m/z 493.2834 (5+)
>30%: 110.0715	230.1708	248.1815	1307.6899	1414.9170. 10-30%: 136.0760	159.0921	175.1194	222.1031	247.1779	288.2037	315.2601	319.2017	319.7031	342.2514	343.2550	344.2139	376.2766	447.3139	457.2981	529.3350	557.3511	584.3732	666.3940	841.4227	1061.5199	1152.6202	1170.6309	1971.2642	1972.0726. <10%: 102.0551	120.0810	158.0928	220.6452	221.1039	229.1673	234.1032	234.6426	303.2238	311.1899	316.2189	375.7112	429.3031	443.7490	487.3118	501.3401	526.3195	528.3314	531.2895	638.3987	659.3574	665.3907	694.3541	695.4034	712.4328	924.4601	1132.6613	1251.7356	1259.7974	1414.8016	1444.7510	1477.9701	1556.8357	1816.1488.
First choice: (tmt)-NLSDSEK(tmt)ELYIQHAK(tmt) - firm
Elemental formula: C101[13C]12H183N24[15N]3O33; Intensity explained: 32%; Backbone bonds with an ion: 7 of 14; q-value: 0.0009; From protein: Transcription factor A, mitochondrial (TFAM, Q00059); Location: 191-205; Organism: Homo sapiens
Peak labels: imm E = 102.0551, imm H = 110.0715, imm Y = 136.0760, tag ion = 230.1708, a(1) = 316.2189, b(1) = 344.2139, y(1) = 376.2766, a(2) = 429.3031, y(2) = 447.3139, b(2) = 457.2981, b(3)-H2O = 526.3195, y(3) = 584.3732, b(4) = 659.3574, y(4)-NH3 = 695.4034, y(4) = 712.4328

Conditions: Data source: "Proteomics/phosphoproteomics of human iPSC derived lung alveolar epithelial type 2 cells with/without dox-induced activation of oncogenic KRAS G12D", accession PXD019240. In terms of species, the sample is from Homo sapiens. The sample: strain: iPSC line with NKX2-1 GFP and SFTPC tdTomato reporters; material: iPSC-derived alveolar epithelial type 2 cells; genotype: doxycycline-inducible KRAS G12D in AAVS1; extract: whole proteome; tmt mix: doxycycline vs vehicle. The digest was prepared with trypsin. Instrument used: Q Exactive HF-X. The software merged each recognised isotope cluster into one peak at charge 1.